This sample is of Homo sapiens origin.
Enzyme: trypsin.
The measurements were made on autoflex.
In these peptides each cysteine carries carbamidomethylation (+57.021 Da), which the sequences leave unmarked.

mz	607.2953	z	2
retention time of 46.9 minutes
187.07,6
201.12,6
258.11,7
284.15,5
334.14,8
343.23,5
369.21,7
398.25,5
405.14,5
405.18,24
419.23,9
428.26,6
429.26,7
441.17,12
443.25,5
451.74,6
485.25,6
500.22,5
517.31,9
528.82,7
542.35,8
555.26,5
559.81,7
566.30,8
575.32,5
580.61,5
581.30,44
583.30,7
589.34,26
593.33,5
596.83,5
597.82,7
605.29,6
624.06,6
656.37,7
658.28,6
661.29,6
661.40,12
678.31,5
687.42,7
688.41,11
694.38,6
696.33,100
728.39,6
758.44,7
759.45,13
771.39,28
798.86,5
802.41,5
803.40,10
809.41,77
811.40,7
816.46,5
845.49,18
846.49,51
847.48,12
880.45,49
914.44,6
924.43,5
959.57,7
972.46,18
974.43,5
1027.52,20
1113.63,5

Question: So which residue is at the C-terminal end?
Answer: R (arginine).

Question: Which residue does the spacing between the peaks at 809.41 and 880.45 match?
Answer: Observed 71.04, residue mass 71.04, matched to alanine (A).

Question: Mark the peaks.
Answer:
| m/z | ion |
|---|---|
| 581.30 | y5 |
| 696.33 | y6 |
| 809.41 | y7 |
| 880.45 | y8 |
| 1027.52 | y9 |
| 187.07 | b2 |
| 334.14 | b3 |
| 405.18 | b4 |

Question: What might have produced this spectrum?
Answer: GEFAIDGYSVR
Conf.: secure